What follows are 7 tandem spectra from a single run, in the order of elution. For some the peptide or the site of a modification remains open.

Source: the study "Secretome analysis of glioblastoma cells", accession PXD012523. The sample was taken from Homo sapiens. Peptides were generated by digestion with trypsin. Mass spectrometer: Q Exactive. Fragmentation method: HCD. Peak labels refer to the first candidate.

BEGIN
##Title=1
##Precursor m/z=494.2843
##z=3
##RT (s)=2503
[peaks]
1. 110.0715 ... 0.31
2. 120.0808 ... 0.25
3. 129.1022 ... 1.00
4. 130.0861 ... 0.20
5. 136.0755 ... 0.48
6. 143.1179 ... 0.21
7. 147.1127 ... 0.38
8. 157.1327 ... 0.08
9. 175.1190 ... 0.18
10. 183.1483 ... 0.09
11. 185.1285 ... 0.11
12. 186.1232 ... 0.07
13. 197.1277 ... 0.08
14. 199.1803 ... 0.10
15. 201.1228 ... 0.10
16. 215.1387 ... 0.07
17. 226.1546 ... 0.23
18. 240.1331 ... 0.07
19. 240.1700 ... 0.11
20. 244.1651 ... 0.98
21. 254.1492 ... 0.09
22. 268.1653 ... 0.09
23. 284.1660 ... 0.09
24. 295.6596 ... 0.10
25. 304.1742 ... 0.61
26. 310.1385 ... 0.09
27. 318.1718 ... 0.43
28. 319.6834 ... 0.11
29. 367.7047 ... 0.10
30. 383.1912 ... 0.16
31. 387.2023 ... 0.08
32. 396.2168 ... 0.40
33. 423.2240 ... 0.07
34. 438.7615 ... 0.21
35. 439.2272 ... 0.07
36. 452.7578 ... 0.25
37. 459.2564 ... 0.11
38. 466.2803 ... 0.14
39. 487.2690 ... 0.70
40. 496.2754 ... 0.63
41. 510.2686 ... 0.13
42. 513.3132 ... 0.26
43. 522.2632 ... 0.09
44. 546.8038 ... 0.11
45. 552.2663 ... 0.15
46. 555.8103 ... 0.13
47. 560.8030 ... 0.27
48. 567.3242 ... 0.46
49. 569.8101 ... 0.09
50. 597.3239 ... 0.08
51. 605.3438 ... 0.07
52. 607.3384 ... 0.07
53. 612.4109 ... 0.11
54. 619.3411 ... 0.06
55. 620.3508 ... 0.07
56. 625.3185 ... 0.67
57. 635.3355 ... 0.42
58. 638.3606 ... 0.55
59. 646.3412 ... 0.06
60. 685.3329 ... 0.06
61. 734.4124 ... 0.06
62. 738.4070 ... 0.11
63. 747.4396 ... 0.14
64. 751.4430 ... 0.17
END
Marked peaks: y1+ +K = 147.11 | y2+ +P = 244.17 | y7+ = 747.44 | b5+ = 635.34 | b5++ = 318.17 | b6+ +V = 734.41 | b6++ = 367.70 | b7++ +G = 396.22 | b8++ +I = 452.76 | b9++ +S = 496.28 | b10++ +F = 569.81 | b11++ +V = 619.34 | y1-H2O+ = 129.10 | y1-NH3+ = 130.09 | y2-H2O+ = 226.15 | y11-H2O++ = 597.32 | b9-H2O++ = 487.27 | b10-H2O++ = 560.80 | a5+ = 607.34 | int. VP = 197.13 | int. IS = 201.12 | imm(H) = 110.07 | imm(F) = 120.08
Ranking: {"LRNGH(+57.02)VGISFVPK": "about even, 45%", "(+57.02)-LRNGHVGISFVPK": "less likely, 25%", "none of these": "less likely, 30%"}

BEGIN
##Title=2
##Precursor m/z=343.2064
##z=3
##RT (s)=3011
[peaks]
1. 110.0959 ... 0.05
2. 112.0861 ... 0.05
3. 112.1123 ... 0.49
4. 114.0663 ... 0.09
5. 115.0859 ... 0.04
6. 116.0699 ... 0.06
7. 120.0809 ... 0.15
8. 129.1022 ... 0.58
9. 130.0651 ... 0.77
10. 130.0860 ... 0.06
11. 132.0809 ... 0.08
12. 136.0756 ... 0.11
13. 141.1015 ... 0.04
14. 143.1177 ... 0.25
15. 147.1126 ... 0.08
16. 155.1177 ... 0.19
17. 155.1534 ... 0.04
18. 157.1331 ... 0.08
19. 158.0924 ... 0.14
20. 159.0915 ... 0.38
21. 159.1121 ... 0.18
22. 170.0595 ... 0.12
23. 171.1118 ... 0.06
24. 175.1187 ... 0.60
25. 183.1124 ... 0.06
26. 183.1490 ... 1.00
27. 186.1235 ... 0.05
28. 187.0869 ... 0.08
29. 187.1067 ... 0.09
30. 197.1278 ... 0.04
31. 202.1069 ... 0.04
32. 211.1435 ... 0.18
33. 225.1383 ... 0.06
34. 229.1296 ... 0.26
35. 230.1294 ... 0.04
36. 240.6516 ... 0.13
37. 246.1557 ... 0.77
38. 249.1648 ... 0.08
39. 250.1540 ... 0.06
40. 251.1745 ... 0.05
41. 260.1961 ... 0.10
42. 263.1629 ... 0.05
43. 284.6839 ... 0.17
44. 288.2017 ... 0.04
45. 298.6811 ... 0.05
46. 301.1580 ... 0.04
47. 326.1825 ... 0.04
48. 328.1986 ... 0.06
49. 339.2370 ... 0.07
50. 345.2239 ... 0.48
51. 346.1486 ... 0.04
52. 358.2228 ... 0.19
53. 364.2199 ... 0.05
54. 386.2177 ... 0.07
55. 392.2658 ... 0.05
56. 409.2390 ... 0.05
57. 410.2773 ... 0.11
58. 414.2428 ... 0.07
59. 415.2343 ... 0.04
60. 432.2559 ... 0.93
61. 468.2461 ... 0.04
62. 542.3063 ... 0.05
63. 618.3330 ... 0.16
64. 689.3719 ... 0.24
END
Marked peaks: y1+ +R = 175.12 | y2+ +A = 246.16 | y3+ +V = 345.22 | y4+ +S = 432.26 | y5+ +W = 618.33 | y6+ +A = 689.37 | y7++ +K = 409.24 | b2+ +(+26.02)-AL = 211.14 | b3+ +K = 339.24 | b4+ +A = 410.28 | b5++ +W = 298.68 | y1-NH3+ = 158.09 | y2-NH3+ = 229.13 | y3-NH3+ = 328.20 | y4-H2O+ = 414.24 | y5-NH3++ = 301.16 | b4-H2O+ = 392.27 | b4-NH3++ = 197.13 | a2+ = 183.15 | int. VA-CO = 143.12 | int. SV-CO = 159.11 | int. VA = 171.11 | int. SV = 187.11 | int. KAW = 386.22 | imm(R-NH3) = 112.09 | imm(W) = 159.09
Ranking: {"(+26.02)-ALKAWSVAR": "highly likely, 85%", "none of these": "less likely, 15%"}
Cleavages seen: 7 of 8

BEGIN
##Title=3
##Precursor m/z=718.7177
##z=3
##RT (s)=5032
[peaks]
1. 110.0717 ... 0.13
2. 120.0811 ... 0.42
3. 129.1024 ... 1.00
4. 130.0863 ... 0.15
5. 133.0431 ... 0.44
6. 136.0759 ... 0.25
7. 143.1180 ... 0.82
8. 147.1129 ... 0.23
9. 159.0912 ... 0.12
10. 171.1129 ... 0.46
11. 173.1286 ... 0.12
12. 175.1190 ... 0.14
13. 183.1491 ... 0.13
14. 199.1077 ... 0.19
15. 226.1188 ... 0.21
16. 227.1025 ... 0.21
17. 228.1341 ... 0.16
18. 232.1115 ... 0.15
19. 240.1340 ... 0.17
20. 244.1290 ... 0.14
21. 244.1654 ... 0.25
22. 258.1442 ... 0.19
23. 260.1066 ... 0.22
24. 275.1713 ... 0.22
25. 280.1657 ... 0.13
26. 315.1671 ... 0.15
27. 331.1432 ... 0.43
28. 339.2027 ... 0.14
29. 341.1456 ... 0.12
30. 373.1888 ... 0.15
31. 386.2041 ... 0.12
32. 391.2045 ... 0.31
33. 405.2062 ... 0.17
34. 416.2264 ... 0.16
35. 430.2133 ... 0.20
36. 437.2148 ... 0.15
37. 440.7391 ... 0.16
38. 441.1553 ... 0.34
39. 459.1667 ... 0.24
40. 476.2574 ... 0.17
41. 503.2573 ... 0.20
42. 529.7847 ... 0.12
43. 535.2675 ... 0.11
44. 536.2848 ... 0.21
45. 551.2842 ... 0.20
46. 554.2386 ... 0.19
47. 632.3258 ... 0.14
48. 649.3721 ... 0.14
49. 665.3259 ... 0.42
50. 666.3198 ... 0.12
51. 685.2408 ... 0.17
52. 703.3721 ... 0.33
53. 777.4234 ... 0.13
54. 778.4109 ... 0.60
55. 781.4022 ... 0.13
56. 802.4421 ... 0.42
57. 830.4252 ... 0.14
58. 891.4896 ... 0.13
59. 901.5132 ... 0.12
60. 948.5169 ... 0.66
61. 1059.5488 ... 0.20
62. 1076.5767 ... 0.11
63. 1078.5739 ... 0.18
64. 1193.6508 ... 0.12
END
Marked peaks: y1+ +K = 147.11 | y2+ +Q = 275.17 | y4+ +FE = 551.28 | y5+ +N = 665.33 | y6+ +I = 778.41 | y7+ +I = 891.49 | y8+ +G = 948.52 | y9+ +Q = 1076.58 | b2+ +AV = 171.11 | b3+ +C(+57.02) = 331.14 | b4+ +V = 430.21 | b11+ = 1078.57 | b13++ +QG = 632.33 | b16++ +IIN = 802.44 | y1-H2O+ = 129.10 | y1-NH3+ = 130.09 | y2-NH3+ = 258.14 | y3-H2O+ = 386.20 | y9-NH3+ = 1059.55 | y9-H2O++ = 529.78 | a2+ = 143.12 | int. VQ = 228.13 | int. VC(+57.02)-CO = 232.11 | int. VC(+57.02) = 260.11 | int. C(+57.02)VL = 373.19 | imm(F) = 120.08 | imm(C(cam)) = 133.04
Ranking: {"AVC(+57.02)VLKGD(-18.01)GPVQGIINFEQK": "more likely than not, 75%", "none of these": "less likely, 25%"}

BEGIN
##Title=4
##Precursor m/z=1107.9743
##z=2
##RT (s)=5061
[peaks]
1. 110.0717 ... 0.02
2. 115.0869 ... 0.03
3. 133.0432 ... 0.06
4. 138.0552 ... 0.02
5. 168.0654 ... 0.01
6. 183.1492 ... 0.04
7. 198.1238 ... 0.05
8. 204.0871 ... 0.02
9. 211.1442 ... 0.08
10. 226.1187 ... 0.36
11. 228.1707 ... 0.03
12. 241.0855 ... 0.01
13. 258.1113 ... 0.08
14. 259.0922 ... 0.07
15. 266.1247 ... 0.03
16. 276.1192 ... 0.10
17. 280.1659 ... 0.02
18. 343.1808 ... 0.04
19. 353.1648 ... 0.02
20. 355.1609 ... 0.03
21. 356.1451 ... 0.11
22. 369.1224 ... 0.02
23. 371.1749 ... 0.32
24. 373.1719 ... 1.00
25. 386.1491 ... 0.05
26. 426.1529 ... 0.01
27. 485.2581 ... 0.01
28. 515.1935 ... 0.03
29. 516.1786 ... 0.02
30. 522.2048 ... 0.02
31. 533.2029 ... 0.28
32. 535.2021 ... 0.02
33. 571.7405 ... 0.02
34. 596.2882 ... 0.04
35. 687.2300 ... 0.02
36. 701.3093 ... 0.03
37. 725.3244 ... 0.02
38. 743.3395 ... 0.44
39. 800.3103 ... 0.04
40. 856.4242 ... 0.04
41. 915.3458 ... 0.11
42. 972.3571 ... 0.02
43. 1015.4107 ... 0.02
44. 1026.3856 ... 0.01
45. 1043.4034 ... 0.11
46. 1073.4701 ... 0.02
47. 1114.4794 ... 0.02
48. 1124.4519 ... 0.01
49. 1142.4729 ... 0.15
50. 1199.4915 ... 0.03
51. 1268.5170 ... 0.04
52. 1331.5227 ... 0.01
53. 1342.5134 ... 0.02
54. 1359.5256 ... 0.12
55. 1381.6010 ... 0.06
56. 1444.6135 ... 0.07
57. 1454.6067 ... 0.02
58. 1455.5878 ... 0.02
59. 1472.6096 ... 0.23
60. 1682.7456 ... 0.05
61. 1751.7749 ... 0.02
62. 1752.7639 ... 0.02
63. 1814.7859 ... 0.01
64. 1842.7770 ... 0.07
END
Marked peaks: y2+ +QE = 276.12 | y3+ +P = 373.17 | y4+ +C(+57.02) = 533.20 | y6+ +PL = 743.34 | y7+ +I = 856.42 | y9+ +GC(+57.02) = 1073.47 | b2+ +HQ = 266.12 | b3+ +C(+57.02) = 426.15 | b5+ +TC(+57.02) = 687.23 | b6+ +I = 800.31 | b7+ +D = 915.35 | b9+ +GA = 1043.40 | b9++ = 522.20 | b10+ +V = 1142.47 | b10++ = 571.74 | b11+ +G = 1199.49 | b12+ +C(+57.02) = 1359.53 | b13+ +I = 1472.61 | b15+ +PL = 1682.75 | b16+ +C(+57.02) = 1842.78 | y2-H2O+ = 258.11 | y2-NH3+ = 259.09 | y3-H2O+ = 355.16 | y3-NH3+ = 356.15 | y4-H2O+ = 515.19 | y4-NH3+ = 516.18 | y6-H2O+ = 725.32 | b9-NH3+ = 1026.39 | b10-H2O+ = 1124.45 | b13-H2O+ = 1454.61 | b13-NH3+ = 1455.59 | a9+ = 1015.41 | a10+ = 1114.48 | a12+ = 1331.52 | a13+ = 1444.61 | a16+ = 1814.79 | int. IP-CO = 183.15 | int. PQ-CO = 198.12 | int. IP = 211.14 | int. PQ = 226.12 | int. C(+57.02)IP = 371.17 | int. C(+57.02)PQ = 386.15 | int. C(+57.02)TC(+57.02)I = 535.20 | int. PLC(+57.02)PQ = 596.29 | imm(H) = 110.07 | imm(C(cam)) = 133.04
Ranking: {"HQC(+57.02)TC(+57.02)IDGAVGC(+57.02)IPLC(+57.02)PQE": "almost certain, 99%"}
Cleavages seen: 13 of 18

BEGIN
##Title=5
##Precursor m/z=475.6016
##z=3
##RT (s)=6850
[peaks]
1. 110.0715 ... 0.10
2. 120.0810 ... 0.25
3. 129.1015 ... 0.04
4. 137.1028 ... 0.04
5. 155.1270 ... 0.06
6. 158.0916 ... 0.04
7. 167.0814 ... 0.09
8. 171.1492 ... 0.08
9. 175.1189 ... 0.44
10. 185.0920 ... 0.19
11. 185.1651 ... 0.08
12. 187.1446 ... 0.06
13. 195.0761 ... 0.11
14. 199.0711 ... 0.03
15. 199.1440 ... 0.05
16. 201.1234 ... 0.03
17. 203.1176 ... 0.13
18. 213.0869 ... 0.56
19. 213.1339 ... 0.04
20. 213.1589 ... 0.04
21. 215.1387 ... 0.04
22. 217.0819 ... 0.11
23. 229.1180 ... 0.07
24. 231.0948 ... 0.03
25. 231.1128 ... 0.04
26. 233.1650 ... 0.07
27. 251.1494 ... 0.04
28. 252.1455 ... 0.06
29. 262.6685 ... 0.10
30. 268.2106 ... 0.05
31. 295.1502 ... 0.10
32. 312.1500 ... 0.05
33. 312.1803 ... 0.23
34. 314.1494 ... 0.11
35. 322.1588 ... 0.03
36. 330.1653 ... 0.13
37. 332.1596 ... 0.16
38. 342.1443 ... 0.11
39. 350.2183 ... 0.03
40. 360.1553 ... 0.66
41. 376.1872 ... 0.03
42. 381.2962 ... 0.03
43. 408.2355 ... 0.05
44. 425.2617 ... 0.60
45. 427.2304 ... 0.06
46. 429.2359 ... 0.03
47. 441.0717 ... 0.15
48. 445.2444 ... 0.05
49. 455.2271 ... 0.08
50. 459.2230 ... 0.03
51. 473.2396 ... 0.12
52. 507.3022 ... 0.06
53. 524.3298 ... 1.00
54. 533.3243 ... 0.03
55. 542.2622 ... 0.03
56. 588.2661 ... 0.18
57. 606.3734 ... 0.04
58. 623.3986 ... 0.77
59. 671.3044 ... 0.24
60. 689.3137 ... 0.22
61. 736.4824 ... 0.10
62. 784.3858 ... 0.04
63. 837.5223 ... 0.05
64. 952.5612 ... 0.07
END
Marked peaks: y1+ +R = 175.12 | y2+ +H = 312.18 | y3+ +L = 425.26 | y3++ = 213.13 | y4+ +V = 524.33 | y4++ = 262.67 | y5+ +V = 623.40 | y6+ +L = 736.48 | y7+ +T = 837.52 | y8+ +D = 952.56 | y9++ +L = 533.32 | b2+ +(+26.02)-EG = 213.09 | b3+ +F = 360.16 | b4+ +L = 473.24 | b5+ +D = 588.27 | b6+ +T = 689.31 | y1-NH3+ = 158.09 | y2-NH3+ = 295.15 | y3-NH3+ = 408.24 | y4-NH3+ = 507.30 | y5-NH3+ = 606.37 | b2-H2O+ = 195.08 | b3-H2O+ = 342.14 | b4-H2O+ = 455.23 | b6-H2O+ = 671.30 | b7-H2O+ = 784.39 | a2+ = 185.09 | a3+ = 332.16 | a4+ = 445.24 | int. VV-CO = 171.15 | int. LV-CO = 185.17 | int. TL-CO = 187.14 | int. DT-H2O = 199.07 | int. VV = 199.14 | int. LD-CO = 201.12 | int. LV = 213.16 | int. TL = 215.14 | int. DT = 217.08 | int. LD = 229.12 | int. LH = 251.15 | int. LDT = 330.17 | int. VLH = 350.22 | int. FLD = 376.19 | int. DTLV = 429.24 | imm(H) = 110.07 | imm(F) = 120.08
Ranking: {"(+26.02)-EGFLDTLVVLHR": "highly likely, 90%"}
Cleavages seen: 10 of 11

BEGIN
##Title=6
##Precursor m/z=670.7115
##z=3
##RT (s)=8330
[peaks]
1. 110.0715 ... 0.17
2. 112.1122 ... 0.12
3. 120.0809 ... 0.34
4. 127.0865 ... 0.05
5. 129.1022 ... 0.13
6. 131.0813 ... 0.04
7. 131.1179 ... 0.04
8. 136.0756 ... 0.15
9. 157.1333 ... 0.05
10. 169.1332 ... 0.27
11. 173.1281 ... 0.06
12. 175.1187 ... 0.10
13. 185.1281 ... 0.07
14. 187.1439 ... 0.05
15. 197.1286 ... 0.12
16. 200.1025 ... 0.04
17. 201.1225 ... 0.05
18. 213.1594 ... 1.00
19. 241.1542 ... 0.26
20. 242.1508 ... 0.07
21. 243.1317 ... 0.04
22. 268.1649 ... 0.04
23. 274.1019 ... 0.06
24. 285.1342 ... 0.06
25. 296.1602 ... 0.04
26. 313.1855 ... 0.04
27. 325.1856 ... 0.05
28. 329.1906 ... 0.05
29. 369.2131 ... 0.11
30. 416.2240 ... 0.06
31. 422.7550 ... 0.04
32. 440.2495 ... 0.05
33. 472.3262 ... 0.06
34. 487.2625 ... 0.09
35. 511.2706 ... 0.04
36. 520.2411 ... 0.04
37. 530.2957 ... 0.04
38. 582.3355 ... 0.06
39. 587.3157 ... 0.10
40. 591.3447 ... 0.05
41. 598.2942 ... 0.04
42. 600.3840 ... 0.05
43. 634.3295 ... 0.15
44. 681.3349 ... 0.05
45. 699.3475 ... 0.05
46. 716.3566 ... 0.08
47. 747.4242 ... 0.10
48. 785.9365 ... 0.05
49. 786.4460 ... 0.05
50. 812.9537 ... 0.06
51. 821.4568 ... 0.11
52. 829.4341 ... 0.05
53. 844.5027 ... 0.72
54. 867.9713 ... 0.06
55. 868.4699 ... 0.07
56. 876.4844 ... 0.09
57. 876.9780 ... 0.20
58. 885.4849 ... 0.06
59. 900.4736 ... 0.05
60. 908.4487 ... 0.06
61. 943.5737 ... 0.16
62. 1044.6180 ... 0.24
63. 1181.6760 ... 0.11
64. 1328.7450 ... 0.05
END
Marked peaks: y1+ +R = 175.12 | y4+ +LLA = 472.33 | y5+ +Q = 600.38 | y7+ +PF = 844.50 | y7++ = 422.76 | y8+ +V = 943.57 | y9+ +T = 1044.62 | y10+ +H = 1181.68 | y10++ = 591.34 | y11+ +F = 1328.75 | y13++ +LE = 785.94 | y14++ +A = 821.46 | y15++ +Q = 885.48 | b2+ +(+26.02)-TL = 241.15 | b3+ +Q = 369.21 | b4+ +A = 440.25 | y10-H2O++ = 582.34 | y15-H2O++ = 876.48 | y15-NH3++ = 876.98 | a2+ = 213.16 | int. AL-CO = 157.13 | int. VP-CO = 169.13 | int. TV-CO = 173.13 | int. AL = 185.13 | int. VP = 197.13 | int. QA = 200.10 | int. TV = 201.12 | int. LQ = 242.15 | int. LE = 243.13 | int. FH = 285.13 | int. LQA = 313.19 | imm(H) = 110.07 | imm(F) = 120.08
Ranking: {"(+26.02)-TLQALEFHTVPFQLLAR": "more likely than not, 75%", "none of these": "less likely, 25%"}

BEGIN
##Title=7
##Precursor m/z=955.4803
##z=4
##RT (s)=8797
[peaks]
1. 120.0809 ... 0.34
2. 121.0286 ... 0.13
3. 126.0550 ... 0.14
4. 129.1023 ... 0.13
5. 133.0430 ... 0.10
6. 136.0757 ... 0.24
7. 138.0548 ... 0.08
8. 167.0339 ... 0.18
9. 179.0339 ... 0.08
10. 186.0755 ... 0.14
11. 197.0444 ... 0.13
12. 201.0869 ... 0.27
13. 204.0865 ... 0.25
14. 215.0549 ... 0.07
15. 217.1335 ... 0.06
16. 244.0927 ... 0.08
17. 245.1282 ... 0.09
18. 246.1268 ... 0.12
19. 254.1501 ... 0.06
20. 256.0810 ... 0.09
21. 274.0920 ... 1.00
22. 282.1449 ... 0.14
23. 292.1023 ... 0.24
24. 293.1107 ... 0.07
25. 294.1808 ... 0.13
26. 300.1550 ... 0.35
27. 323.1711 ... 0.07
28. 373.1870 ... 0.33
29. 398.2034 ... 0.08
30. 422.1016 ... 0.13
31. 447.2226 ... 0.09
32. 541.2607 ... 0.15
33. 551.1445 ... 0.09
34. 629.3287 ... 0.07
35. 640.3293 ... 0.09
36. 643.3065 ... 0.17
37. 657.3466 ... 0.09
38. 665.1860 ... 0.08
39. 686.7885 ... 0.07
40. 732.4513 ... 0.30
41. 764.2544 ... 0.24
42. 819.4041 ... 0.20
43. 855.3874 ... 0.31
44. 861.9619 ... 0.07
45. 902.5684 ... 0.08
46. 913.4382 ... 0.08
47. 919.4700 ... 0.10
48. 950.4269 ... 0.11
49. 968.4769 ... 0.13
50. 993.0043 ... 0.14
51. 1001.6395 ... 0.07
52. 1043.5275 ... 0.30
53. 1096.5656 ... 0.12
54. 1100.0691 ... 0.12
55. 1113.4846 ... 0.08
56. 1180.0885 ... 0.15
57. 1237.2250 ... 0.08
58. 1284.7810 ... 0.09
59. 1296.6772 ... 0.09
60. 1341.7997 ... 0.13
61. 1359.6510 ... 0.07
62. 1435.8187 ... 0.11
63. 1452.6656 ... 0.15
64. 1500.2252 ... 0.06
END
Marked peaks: y2+ +FK = 294.18 | y5+ +GYE = 643.31 | y7+ +PD = 855.39 | y8+ +L = 968.48 | y9+ +K = 1096.57 | y11+ +TV = 1296.68 | y15++ = 861.96 | y16++ +D = 919.47 | y17++ +F = 993.00 | y18++ +T = 1043.53 | y19++ +I = 1100.07 | y20++ +C(+57.02) = 1180.09 | b2+ +EA = 201.09 | b3+ +V = 300.16 | b4+ +F = 447.22 | b7+ +PFQ = 819.40 | b13+ = 1359.65 | y1-H2O+ = 129.10 | y11-NH3++ = 640.33 | b3-H2O+ = 282.14 | int. PFQ = 373.19 | int. PGSVAE = 541.26 | imm(F) = 120.08 | imm(C(cam)) = 133.04 | imm(Y) = 136.08
Ranking: {"EAVFPFQPGSVAEVC(+57.02)ITFDQANLTVKLPDGYEFK at M+2": "almost certain, 99%"}
Cleavages seen: 17 of 33